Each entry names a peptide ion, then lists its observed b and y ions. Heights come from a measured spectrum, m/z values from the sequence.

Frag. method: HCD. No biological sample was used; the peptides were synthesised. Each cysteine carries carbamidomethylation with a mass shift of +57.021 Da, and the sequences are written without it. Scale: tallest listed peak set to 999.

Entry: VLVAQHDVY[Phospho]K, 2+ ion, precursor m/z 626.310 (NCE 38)
147.1128 | 90 [y1]
213.1598 | 999 [b2]
312.2282 | 130 [b3]
390.1425 | 400 [y2]
470.6999 | 260 [y7^2+]
489.2109 | 180 [y3]
520.2341 | 300 [y8^2+]
576.7761 | 150 [y9^2+]
604.2378 | 300 [y4]
741.2968 | 490 [y5]
869.3553 | 60 [y6]
940.3924 | 490 [y7]
1039.4608 | 290 [y8]

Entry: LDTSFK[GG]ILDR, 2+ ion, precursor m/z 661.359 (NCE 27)
175.1190 | 220 [y1]
229.1183 | 460 [b2]
290.1459 | 380 [y2]
330.1660 | 190 [b3]
379.7296 | 30 [y5^2+]
403.2299 | 470 [y3]
417.1980 | 50 [b4]
453.2638 | 190 [y6^2+]
496.7798 | 190 [y7^2+]
516.3140 | 599 [y4]
516.7899 | 20 [b8^2+]
547.3036 | 999 [y8^2+]
564.2664 | 60 [b5]
604.8171 | 509 [y9^2+]
758.4519 | 719 [y5]
806.4043 | 190 [b6]
905.5203 | 529 [y6]
919.4883 | 190 [b7]
992.5524 | 629 [y7]
1032.5724 | 150 [b8]
1093.6000 | 440 [y8]
1147.5994 | 70 [b9]
1208.6270 | 160 [y9]

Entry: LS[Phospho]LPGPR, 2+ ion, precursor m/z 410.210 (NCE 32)
175.1190 | 60 [y1]
213.6266 | 260 [y4^2+]
272.1717 | 30 [y2]
281.0897 | 50 [b2]
329.1932 | 110 [y3]
426.2459 | 999 [y4]
539.3300 | 130 [y5]
706.3284 | 10 [y6]

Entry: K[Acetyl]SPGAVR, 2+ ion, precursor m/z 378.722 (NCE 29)
175.1190 | 120 [y1]
250.1530 | 250 [y5^2+]
258.1448 | 150 [b2]
274.1874 | 20 [y2]
345.2245 | 30 [y3]
402.2459 | 130 [y4]
499.2987 | 999 [y5]
586.3307 | 190 [y6]

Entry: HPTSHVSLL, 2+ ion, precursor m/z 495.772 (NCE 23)
132.1019 | 57 [y1]
235.1190 | 185 [b2]
245.1860 | 271 [y2]
280.6324 | 71 [b5^2+]
330.1666 | 257 [b6^2+]
332.2180 | 143 [y3]
373.6826 | 999 [b7^2+]
423.1987 | 29 [b4]
427.2425 | 414 [y8^2+]
430.2247 | 956 [b8^2+]
431.2864 | 57 [y4]
560.2576 | 200 [b5]
659.3260 | 400 [b6]
746.3580 | 243 [b7]
756.4250 | 114 [y7]
853.4778 | 514 [y8]
859.4421 | 57 [b8]

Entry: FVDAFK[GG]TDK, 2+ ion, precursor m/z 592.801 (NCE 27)
147.1128 | 30 [y1]
247.1441 | 210 [b2]
262.1397 | 10 [y2]
362.1711 | 120 [b3]
363.1874 | 50 [y3]
433.2082 | 30 [b4]
469.7325 | 20 [y7^2+]
519.2667 | 40 [y8^2+]
605.3253 | 90 [y4]
752.3937 | 160 [y5]
822.4145 | 20 [b6]
823.4308 | 170 [y6]
938.4578 | 999 [y7]
1037.5262 | 90 [y8]
1038.4891 | 40 [b8]

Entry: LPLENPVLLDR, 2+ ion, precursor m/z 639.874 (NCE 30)
175.1190 | 100 [y1]
211.1441 | 330 [b2]
290.1459 | 40 [y2]
324.2282 | 70 [b3]
356.7213 | 30 [y6^2+]
403.2299 | 60 [y3]
413.7427 | 20 [y7^2+]
453.2708 | 110 [b4]
516.3140 | 70 [y4]
534.8060 | 10 [y9^2+]
567.3137 | 110 [b5]
583.3324 | 999 [y10^2+]
615.3824 | 30 [y5]
712.4352 | 579 [y6]
763.4349 | 20 [b7]
826.4781 | 360 [y7]
876.5189 | 20 [b8]
955.5208 | 380 [y8]
1068.6047 | 320 [y9]
1104.6299 | 10 [b10]
1165.6576 | 80 [y10]

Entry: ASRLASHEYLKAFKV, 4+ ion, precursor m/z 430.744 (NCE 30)
159.0764 | 20 [b2]
197.1284 | 10 [y3^2+]
232.6470 | 30 [y4^2+]
250.1530 | 20 [b5^2+]
293.6690 | 10 [b6^2+]
296.6945 | 30 [y5^2+]
315.1775 | 100 [b3]
362.1985 | 260 [b7^2+]
378.8817 | 100 [y9^3+]
407.8924 | 40 [y10^3+]
426.7198 | 999 [b8^2+]
428.2616 | 90 [b4]
431.5714 | 110 [y11^3+]
434.7682 | 30 [y7^2+]
464.2867 | 190 [y4]
499.2987 | 170 [b5]
508.2514 | 589 [b9^2+]
521.2998 | 100 [y13^3+]
534.9632 | 110 [b14^3+]
550.3105 | 400 [y14^3+]
564.7935 | 140 [b10^2+]
567.8190 | 130 [y9^2+]
586.3307 | 150 [b6]
592.3817 | 90 [y5]
611.3350 | 80 [y10^2+]
628.8409 | 60 [b11^2+]
703.3956 | 30 [y12^2+]
705.4658 | 20 [y6]
723.3896 | 60 [b7]
852.4323 | 60 [b8]
868.5291 | 20 [y7]
997.5717 | 30 [y8]
1128.5796 | 20 [b10]

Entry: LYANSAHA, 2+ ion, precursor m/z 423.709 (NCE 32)
227.1139 | 999 [y2]
277.1547 | 140 [b2]
298.1510 | 160 [y3]
367.1668 | 40 [y7^2+]
385.1830 | 130 [y4]
499.2259 | 200 [y5]
570.2631 | 759 [y6]
733.3264 | 310 [y7]